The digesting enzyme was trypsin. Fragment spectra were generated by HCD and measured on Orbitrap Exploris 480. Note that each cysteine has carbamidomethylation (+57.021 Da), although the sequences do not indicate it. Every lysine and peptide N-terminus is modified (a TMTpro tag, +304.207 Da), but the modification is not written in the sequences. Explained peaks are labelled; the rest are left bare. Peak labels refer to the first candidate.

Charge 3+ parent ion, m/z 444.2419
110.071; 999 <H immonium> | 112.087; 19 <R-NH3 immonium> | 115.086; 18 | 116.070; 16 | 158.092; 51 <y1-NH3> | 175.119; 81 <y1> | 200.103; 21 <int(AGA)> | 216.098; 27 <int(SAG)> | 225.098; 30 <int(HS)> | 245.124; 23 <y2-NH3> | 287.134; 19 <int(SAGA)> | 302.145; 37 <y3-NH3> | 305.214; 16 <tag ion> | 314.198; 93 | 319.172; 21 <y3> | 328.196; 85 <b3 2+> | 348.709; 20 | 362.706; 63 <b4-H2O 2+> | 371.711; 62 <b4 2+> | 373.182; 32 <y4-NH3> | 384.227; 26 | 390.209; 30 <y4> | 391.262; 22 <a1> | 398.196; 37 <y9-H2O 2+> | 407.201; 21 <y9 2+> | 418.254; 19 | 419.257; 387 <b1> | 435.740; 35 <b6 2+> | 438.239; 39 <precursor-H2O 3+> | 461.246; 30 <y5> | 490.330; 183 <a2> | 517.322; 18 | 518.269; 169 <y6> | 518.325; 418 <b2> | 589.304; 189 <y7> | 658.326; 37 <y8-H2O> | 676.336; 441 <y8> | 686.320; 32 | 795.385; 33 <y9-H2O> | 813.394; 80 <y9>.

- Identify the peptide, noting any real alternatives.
  1. NVHSAGAAGSR (99%)

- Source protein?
  Isoform 2 of Inter-alpha-trypsin inhibitor heavy chain H4 (ITIH4, Q14624-2), residues 617 to 627 (other genes whose proteins hold it: 1).

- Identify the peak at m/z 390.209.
  The m/z 390.209 peak is y4, meaning the last 4 residues (AGSR), charge 1+.

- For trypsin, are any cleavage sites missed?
  There are none.

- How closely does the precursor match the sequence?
  The expected m/z is 444.2431, making the error -2.6 ppm.